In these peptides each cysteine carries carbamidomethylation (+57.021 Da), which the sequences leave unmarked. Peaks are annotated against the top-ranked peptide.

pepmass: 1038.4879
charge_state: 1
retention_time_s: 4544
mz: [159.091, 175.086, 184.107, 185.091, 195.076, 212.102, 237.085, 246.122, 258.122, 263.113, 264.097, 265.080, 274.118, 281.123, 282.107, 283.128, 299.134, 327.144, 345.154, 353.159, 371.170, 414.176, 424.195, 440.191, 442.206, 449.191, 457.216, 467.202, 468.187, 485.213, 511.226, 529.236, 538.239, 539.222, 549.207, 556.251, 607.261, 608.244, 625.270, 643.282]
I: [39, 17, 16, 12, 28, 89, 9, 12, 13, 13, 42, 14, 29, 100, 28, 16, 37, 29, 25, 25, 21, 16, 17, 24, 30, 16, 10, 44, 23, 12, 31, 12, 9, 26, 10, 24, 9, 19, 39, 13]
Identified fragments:
283.128: y2+
212.102: b2+
299.134: b3+
485.213: b4+
556.251: b5+
643.282: b6+
467.202: b4-H2O+
468.187: b4-NH3+
538.239: b5-H2O+
539.222: b5-NH3+
625.270: b6-H2O+
184.107: a2+
457.216: a4+
327.144: internal SWA-H2O
345.154: internal SWA
353.159: internal PSW-H2O
371.170: internal PSW
442.206: internal PSWA
529.236: internal PSWAS
159.091: immonium W
Rank 1: NPSWASITY [confident]
Mods: none; Elemental formula: C48H67N11O15; Calculated monoisotopic mass: 1037.4818 Da; Explained intensity: 54%; Bond coverage: 6 of 8; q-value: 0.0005; Precursor neutral mass: 1037.481 Da; Stretches of unproven order: N1-P2, T8-Y9

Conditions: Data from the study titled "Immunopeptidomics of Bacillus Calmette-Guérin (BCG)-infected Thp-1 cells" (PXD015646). The study looks for mycobacterial peptides presented by HLA molecules on THP-1 macrophages infected with BCG, to find new tuberculosis vaccine antigens. HLA class I (W6/32) peptides were eluted from infected cells under several conditions (live or heat-killed BCG, with or without IFN-gamma plus anti-IL10, harvested at 1 or 7 days). Each sample was split into two HPLC fraction pools. Experimental condition: organism: Homo sapiens infected with Mycobacterium bovis BCG; strain: THP-1; material: macrophage-like cells (PMA-differentiated); treatment: infection with BCG-GFP; extract: HLA class I-bound peptides (W6/32 immunoprecipitation); fraction: pooled odd HPLC fractions. Enzyme field: none; sample not digested. Measured on Orbitrap Fusion Lumos.